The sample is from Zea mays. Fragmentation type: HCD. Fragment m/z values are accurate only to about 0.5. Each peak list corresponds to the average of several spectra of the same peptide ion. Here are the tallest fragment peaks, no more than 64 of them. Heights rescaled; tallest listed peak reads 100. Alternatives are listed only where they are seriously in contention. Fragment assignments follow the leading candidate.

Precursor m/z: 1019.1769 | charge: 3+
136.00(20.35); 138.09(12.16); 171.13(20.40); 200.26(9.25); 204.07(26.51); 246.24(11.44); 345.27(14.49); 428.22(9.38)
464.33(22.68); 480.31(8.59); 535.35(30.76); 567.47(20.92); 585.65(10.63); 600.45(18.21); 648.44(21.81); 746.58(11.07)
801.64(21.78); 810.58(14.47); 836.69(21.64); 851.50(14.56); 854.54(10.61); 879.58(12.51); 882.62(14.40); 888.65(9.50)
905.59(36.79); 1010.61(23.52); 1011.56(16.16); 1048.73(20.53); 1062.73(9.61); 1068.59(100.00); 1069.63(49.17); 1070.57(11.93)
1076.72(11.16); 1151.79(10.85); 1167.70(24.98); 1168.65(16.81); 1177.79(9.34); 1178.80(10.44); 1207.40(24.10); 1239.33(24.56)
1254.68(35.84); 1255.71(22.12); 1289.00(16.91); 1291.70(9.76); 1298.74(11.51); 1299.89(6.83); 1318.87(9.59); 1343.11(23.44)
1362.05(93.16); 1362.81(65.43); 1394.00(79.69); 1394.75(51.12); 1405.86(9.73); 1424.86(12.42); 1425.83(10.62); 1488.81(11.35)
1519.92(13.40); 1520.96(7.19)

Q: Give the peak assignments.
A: 464.33 -> y(4), 535.35 -> y(5), 648.44 -> y(6), 905.59 -> y(8), 1068.59 -> y(9), 1167.70 -> y(10), 1254.68 -> y(11), 1488.81 -> y(13), 1239.33 -> y(21)(2+), 1289.00 -> y(22)(2+), 1394.00 -> y(24)(2+), 171.13 -> b(2), 480.31 -> b(5), 836.69 -> b(8), 1151.79 -> b(11), 1362.05 -> b(24)(2+), 1062.73 -> b(10)-18, 1069.63 -> y(9) iso1, 1168.65 -> y(10) iso1, 1255.71 -> y(11) iso1

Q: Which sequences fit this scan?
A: IGVPLVTRPFAQC[+57.0215]QSM[+15.9949]SVYEQLAMGTR, secure

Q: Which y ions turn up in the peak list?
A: y4, y5, y6, y8, y9, y10, y11, y13, y21, y22 and y24.

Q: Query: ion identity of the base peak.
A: m/z 1068.59 = y(9); the last 9 residues (YEQLAMGTR), charge 1+.

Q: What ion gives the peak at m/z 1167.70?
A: m/z 1167.70 corresponds to y(10), i.e. the last 10 residues (VYEQLAMGTR), charge 1+.